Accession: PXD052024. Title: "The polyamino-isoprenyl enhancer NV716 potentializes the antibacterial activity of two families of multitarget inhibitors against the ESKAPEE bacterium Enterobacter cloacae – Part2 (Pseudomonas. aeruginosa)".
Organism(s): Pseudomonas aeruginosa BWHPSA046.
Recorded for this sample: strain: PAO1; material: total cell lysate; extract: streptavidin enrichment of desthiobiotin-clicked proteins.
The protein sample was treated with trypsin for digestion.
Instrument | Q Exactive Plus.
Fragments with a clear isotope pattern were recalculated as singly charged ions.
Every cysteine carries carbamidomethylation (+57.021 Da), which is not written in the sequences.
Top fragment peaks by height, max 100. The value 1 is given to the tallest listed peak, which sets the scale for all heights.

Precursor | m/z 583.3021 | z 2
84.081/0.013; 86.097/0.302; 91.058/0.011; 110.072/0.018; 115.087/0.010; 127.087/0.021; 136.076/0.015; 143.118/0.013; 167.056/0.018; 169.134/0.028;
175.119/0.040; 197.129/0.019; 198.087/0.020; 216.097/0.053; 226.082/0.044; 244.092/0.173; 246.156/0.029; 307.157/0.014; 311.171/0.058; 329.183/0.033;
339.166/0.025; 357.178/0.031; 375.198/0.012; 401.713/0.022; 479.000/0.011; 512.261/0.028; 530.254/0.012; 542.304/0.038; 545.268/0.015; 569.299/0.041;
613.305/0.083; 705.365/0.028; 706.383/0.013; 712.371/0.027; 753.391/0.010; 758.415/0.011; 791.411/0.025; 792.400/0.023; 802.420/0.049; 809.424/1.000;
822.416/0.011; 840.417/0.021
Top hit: [Formyl]-NTIPVTHEAR (likely, 70%) / NT[Formyl]IPVTHEAR (long shot, 20%)
Same sequence; the site is what is uncertain.
Source protein: Pyruvate dehydrogenase E1 component (aceE, Q59637)
Precursor neutral mass: 1164.590 Da
Labelled peaks, assuming the first: y1 = 175.119, y2 = 246.156, y3 = 375.198, y4 = 512.261, y5 = 613.305, y5(2+) = 307.157, y6 = 712.371, y7 = 809.424, b2 = 244.092, b3 = 357.178, b7 = 791.411, y7-NH3 = 792.400, b2-H2O = 226.082, b3-H2O = 339.166, a2 = 216.097, a3 = 329.183, internal PV-CO = 169.134, internal PV = 197.129, immonium L/I = 86.097, immonium H = 110.072